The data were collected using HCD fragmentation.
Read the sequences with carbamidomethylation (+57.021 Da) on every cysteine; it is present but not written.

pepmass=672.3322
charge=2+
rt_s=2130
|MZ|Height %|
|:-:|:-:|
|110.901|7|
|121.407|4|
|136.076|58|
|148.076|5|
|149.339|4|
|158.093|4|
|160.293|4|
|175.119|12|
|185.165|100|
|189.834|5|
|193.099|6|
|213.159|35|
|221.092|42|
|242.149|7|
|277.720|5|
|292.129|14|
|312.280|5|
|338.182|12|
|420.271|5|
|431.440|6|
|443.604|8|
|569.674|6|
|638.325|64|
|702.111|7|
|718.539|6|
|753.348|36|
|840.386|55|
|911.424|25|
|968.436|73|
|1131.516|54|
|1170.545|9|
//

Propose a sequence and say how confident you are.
{"LVYGASDSNVYR": "99%"}

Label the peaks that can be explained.
175.119 = y1, 338.182 = y2, 638.325 = y5, 753.348 = y6, 840.386 = y7, 911.424 = y8, 968.436 = y9, 1131.516 = y10, 213.159 = b2, 158.093 = y1-NH3, 185.165 = a2, 193.099 = YG-CO internal, 221.092 = YG internal, 292.129 = YGA internal, 136.076 = Imm-Y

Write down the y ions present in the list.
y1, y2, y5, y6, y7, y8, y9 and y10.

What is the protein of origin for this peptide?
Growth hormone variant (GH2, P01242), residues 127 to 138.